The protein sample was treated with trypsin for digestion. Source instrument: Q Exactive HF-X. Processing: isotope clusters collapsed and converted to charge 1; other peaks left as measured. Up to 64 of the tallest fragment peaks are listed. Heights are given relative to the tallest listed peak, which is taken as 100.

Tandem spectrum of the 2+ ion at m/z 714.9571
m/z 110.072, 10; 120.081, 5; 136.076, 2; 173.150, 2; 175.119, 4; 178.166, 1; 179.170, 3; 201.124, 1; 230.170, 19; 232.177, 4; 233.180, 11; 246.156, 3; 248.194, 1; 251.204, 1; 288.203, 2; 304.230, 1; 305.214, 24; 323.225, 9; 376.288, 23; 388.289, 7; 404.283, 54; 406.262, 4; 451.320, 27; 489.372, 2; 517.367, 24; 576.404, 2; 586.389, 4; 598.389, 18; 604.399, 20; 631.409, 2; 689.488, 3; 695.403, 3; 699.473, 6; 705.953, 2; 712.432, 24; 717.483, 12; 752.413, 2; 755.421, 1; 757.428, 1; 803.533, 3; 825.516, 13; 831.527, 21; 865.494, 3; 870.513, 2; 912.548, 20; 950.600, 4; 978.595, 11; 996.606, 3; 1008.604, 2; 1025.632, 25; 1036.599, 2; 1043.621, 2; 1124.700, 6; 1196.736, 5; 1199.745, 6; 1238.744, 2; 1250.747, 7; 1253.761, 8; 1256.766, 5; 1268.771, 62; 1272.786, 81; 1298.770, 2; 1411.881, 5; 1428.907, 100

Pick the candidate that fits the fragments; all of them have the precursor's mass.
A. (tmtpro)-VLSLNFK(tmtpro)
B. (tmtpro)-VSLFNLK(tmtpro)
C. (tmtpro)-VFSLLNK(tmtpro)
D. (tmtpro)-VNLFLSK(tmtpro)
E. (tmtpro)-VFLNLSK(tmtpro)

Option: A; peptide: (tmtpro)-VLSLNFK(tmtpro).

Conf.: 99%
Peak annotations:
ion	m/z
y1	451.320
y2	598.389
y3	712.432
y4	825.516
y5	912.548
y6	1025.632
b1	404.283
b2	517.367
b3	604.399
b4	717.483
b5	831.527
b6	978.595
y3-NH3	695.403
y6-NH3	1008.604
b3-H2O	586.389
b4-H2O	699.473
a1	376.288
a2	489.372
a3	576.404
a4	689.488
a5	803.533
a6	950.600
precursor-H2O 2+	705.953
precursor	1428.907
LS internal	201.124
Imm-F	120.081
tag ion	305.214